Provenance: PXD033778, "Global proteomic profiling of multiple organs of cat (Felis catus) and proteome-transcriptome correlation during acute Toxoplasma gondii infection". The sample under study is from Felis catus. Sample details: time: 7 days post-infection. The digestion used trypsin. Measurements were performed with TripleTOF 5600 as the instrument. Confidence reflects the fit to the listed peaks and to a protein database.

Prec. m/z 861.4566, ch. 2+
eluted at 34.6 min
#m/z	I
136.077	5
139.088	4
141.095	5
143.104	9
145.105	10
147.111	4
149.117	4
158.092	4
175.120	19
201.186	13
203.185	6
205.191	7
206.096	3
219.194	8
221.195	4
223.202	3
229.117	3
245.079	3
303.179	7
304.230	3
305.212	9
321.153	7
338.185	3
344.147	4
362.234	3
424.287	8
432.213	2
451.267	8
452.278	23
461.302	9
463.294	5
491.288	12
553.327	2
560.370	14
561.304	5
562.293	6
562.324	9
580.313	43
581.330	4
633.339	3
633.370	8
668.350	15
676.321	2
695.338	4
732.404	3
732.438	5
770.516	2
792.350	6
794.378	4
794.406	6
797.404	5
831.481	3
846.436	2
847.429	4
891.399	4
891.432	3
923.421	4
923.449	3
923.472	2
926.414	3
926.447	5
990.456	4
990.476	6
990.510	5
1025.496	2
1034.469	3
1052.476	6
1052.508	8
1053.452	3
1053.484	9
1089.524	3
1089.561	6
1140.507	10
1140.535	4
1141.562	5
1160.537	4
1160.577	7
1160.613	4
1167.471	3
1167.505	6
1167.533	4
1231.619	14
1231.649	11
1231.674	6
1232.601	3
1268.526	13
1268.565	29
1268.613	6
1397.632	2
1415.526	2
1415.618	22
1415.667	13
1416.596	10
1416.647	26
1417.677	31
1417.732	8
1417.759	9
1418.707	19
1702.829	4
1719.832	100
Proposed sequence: (+304.21)-WAAVVVSSGEEQR 90%
Formula: C68[13C]7H120N21[15N]O24; Error: -3.7 ppm; Precursor neutral mass: 1720.899 Da
Matched peaks:
158.092	y1-NH3
175.120	y1
303.179	y2
305.212	intact tag
432.213	y3
463.294	a1
491.288	b1
562.324	b2
633.370	b3
732.438	b4
792.350	y7
891.432	y8
990.476	y9
1089.561	y10
1160.577	y11
1231.619	y12